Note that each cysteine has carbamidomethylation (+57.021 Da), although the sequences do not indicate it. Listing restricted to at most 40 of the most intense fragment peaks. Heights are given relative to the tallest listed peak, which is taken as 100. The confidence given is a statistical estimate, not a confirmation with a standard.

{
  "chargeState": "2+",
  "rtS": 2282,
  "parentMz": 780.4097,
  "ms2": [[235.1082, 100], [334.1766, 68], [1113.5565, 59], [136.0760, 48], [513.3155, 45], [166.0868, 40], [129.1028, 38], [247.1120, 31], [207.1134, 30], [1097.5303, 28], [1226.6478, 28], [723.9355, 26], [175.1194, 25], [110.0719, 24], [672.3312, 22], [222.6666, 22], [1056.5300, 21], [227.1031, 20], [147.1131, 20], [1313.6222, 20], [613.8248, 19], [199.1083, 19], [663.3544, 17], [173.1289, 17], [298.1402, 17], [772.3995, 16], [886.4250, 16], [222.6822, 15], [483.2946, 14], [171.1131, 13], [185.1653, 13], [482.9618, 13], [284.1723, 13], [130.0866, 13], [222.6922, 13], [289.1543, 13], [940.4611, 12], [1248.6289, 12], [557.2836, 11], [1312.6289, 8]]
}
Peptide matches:
#1 AYVIGGLVDHNHHK (prob. 0.99)
Monoisotopic mass: 1558.8005 Da
Mass error: +2.8 ppm
Bonds covered: 8 of 13
Precursor neutral mass: 1558.805 Da
Order taken from the database: A1-Y2, G6-L7, V8-D9, H10-H12
Identified fragments:
110.0719  H immonium
129.1028  y1-H2O
130.0866  y1-NH3
136.0760  Y immonium
147.1131  y1
171.1131  internal IG
207.1134  a2
235.1082  b2
284.1723  y2
334.1766  b3
557.2836  y10^2
613.8248  y11^2
663.3544  y12^2
672.3312  y5
886.4250  y7
1056.5300  y9
1113.5565  y10
1226.6478  y11

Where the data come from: The origin of the sample is Homo sapiens. Digest: trypsin. The spectra were recorded with HCD fragmentation.